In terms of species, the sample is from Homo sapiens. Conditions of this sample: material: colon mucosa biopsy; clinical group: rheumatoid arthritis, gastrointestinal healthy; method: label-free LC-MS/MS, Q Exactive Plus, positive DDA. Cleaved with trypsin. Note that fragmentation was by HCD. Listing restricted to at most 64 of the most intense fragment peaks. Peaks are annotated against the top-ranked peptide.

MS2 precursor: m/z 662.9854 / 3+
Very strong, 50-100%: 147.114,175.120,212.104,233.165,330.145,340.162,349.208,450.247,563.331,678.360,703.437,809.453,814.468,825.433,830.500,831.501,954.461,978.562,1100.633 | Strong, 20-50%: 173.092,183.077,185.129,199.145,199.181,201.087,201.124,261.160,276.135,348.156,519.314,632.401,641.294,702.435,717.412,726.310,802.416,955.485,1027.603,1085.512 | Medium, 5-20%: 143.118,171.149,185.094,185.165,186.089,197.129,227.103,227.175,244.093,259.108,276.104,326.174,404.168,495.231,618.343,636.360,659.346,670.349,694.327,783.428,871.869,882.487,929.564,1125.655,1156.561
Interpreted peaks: 175.120 = y1; 450.247 = y3; 563.331 = y4; 678.360 = y5; 825.433 = y6; 954.461 = y7; 1085.512 = y8; 1156.561 = y9; 261.160 = b2; 233.165 = a2; 340.162 = internal PNQ; 641.294 = internal PNQTEA
Likeliest peptide: FIPNQTEAMEFDIFQR as its M+1 isotope
Estimated confidence: about even
Next best: FIPN[Deamidated]QTEAMEFDIFQR (less likely); FIPNQ[Deamidated]TEAMEFDIFQR (less likely)
From protein: Band 4.1-like protein 4B (EPB41L4B, Q9H329)
Location: 231-246
Organism: Homo sapiens